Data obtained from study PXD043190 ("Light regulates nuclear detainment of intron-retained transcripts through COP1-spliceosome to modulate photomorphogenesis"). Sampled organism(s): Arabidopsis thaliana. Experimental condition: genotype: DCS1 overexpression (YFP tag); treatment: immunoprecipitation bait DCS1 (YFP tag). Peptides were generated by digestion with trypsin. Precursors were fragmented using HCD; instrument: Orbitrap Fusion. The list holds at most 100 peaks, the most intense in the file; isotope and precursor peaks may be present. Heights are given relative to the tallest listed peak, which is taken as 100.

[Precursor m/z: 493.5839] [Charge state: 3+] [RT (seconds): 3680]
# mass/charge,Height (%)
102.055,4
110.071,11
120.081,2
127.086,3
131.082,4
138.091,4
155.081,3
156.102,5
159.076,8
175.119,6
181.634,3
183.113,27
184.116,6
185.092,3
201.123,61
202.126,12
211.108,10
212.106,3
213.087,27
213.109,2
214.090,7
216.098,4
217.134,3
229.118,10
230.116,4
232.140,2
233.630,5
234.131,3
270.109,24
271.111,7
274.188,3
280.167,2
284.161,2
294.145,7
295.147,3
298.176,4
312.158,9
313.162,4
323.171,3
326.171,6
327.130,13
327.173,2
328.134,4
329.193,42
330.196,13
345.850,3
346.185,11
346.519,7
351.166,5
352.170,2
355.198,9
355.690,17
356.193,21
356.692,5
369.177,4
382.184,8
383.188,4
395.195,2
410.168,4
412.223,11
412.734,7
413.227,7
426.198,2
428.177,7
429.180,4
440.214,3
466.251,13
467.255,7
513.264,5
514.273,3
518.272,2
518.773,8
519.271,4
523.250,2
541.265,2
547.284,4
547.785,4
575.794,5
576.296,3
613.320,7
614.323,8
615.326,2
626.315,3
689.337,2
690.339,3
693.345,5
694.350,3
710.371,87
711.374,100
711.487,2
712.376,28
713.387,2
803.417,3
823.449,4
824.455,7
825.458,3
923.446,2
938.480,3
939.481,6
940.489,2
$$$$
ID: EVTGGPDIPFHPGR
P(correct): 99%
Modifications: none; Molecular formula: C66H99N19O20; Precursor error: -1.0 ppm; Intensity explained: 53%; Cleavages seen: 10 of 13; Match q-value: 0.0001; Observed mass: 1477.730 Da; Specificity: one end was not made by the enzyme
Ions assigned:
175.119 → y1
232.140 → y2
329.193 → y3
466.251 → y4
233.630 → y4 2+
613.320 → y5
710.371 → y6
355.690 → y6 2+
823.449 → y7
938.480 → y8
518.272 → y9 2+
229.118 → b2
541.265 → b6
693.345 → y6-NH3
211.108 → b2-H2O
312.158 → b3-H2O
369.177 → b4-H2O
426.198 → b5-H2O
523.250 → b6-H2O
102.055 → a1
201.123 → a2
513.264 → a6
127.086 → internal GP-CO
131.082 → internal TG-CO
155.081 → internal GP
159.076 → internal TG
185.092 → internal PD-CO
213.087 → internal PD
216.098 → internal TGG
270.109 → internal GPD
326.171 → internal PDI
327.130 → internal GGPD
110.071 → imm. H
120.081 → imm. F
202.126 → a2 iso1
214.090 → internal PD iso1
271.111 → internal GPD iso1
313.162 → b3-H2O iso1
327.173 → internal PDI iso1
328.134 → internal GGPD iso1
330.196 → y3 iso1
467.255 → y4 iso1
694.350 → y6-NH3 iso1